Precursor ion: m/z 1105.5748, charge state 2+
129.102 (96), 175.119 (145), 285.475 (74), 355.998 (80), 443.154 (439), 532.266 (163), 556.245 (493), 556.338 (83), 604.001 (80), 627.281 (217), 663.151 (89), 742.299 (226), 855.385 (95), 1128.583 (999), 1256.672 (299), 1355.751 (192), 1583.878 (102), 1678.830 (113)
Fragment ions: 175.119 y1; 532.266 y4; 1128.583 y10; 1256.672 y11; 1355.751 y12; 1583.878 y14; 443.154 b4; 556.245 b5; 627.281 b6; 742.299 b7; 855.385 b8; 1678.830 b16
Ranked matches:
- C[+39.9949]LDALADIVKPGLLTDEIDR (very low)
Neutral mass: 2209.135 Da

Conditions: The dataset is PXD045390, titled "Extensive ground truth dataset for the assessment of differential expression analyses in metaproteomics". Protease for the digest: trypsin. Mass spectrometer: Orbitrap Exploris 480. Fragmentation method: HCD.